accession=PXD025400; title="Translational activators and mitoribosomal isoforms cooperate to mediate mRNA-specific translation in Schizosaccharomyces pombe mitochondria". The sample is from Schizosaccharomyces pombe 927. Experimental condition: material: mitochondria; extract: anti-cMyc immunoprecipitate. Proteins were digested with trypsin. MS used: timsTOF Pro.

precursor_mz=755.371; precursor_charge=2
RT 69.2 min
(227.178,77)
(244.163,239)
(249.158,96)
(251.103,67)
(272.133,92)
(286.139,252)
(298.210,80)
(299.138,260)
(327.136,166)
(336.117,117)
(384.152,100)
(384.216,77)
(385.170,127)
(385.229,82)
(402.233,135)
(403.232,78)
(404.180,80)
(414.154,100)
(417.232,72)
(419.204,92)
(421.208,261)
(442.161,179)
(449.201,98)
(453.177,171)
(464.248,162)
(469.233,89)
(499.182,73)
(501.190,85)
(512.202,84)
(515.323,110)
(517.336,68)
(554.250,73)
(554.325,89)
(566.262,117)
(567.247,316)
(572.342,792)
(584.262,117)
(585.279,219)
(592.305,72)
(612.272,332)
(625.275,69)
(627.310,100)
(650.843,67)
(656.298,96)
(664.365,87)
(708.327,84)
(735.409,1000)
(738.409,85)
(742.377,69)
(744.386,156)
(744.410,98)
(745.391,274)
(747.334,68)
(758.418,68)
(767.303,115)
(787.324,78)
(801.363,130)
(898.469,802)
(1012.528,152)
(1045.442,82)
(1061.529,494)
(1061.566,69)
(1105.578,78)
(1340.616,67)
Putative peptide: LGDYYYYGIGTPK (prob. 99%)
PTMs: none; Monoisotopic mass: 1508.7187 Da; Explained intensity: 52%; Species: Schizosaccharomyces pombe; Neutral mass: 1508.727 Da
Assignments:
244.163 → y2+
286.139 → b3+
299.138 → internal-YY-CO
327.136 → internal-YY
336.117 → internal-GDY
402.233 → y4+
421.208 → a4+
442.161 → internal-DYY
449.201 → b4+
499.182 → internal-GDYY
515.323 → y5+
554.325 → y6-H2O+
572.342 → y6+
612.272 → b5+
735.409 → y7+
898.469 → y8+
1061.529 → y9+